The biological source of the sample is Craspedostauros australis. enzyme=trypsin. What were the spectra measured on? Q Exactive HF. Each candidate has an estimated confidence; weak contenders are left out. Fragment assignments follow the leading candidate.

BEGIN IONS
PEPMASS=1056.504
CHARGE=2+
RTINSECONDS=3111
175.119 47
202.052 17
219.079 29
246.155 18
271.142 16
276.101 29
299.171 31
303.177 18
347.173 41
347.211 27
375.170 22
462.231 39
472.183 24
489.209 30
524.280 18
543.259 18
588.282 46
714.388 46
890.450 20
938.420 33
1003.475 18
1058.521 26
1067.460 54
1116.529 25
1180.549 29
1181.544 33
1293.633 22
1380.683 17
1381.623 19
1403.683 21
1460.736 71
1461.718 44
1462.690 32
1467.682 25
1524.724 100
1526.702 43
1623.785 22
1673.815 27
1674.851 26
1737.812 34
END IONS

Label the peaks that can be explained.
y1 (175.119), y2 (246.155), y3 (347.211), y4 (462.231), y8 (938.420), y9 (1067.460), y10 (1180.549), y11 (1293.633), y12 (1380.683), y13 (1467.682), y14 (1524.724), y15 (1623.785), y16 (1737.812), b2 (219.079), b3 (276.101), b4 (375.170), b5 (489.209), b6 (588.282), b5-17 (472.183), b6-64 (524.280), a4 (347.173), internal-GVN (271.142), y10 isotope (1181.544)

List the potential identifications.
AM[+15.9949]GVNVGSSLLEESM[+15.9949]IDTAR, very strong, 99%

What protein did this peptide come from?
Phosphoglycerate kinase (CAUS1442_LOCUS5237, A0A7R9ZL45), residues 275 to 294.

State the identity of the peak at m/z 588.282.
The identity of the m/z 588.282 peak is b6: the first 6 residues (AMGVNV), charge 1+.

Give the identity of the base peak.
The ion y14 accounts for m/z 1524.724: the last 14 residues (GSSLLEESMIDTAR), charge 1+.

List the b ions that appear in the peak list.
b2, b3, b4, b5 and b6.